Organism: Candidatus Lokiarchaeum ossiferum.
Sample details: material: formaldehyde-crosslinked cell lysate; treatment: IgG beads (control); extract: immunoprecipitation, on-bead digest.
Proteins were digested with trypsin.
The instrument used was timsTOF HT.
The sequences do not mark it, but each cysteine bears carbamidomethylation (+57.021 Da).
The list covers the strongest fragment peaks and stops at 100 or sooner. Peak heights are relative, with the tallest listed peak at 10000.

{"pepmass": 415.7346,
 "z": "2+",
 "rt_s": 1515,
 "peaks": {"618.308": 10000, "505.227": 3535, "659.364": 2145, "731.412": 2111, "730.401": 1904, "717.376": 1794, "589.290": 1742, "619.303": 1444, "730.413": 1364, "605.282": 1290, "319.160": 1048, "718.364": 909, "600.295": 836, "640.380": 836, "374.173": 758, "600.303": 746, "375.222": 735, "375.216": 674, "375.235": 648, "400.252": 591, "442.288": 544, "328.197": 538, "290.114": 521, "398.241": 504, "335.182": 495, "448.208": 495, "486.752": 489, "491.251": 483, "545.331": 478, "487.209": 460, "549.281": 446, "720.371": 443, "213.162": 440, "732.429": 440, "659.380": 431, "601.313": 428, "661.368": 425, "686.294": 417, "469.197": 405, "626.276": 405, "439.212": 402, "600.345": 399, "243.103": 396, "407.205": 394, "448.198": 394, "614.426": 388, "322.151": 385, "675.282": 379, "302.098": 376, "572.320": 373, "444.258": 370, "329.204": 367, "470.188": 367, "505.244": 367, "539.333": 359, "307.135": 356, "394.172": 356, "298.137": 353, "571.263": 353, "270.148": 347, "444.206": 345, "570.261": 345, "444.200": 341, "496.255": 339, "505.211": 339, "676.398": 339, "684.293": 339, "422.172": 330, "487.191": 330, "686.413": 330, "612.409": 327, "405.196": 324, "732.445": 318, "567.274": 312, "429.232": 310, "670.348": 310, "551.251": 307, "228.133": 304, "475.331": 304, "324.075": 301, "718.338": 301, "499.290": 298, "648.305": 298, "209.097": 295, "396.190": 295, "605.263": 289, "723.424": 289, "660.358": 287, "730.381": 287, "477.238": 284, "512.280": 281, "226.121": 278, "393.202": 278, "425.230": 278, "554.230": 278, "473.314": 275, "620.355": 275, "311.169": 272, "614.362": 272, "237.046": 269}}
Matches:
#1 LVLGEDGK - 95%
Mods: none
Explained intensity: 30%
Bonds covered: 5 of 7
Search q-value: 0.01
Protein: F420-non-reducing hydrogenase vhc subunit A (NEF87_001639, A0ABY6HPB6)
Protein positions: 23-30
Protein's organism: Candidatus Lokiarchaeum
Observed mass: 829.455 Da
Order not fixed by the main ion series: D6-K8
Fragment annotation:
- 319.16: y3
- 448.21: y4
- 505.23: y5
- 618.31: y6
- 717.38: y7
- 213.16: b2
- 487.21: y5-H2O
- 600.30: y6-H2O
- 302.10: int. GED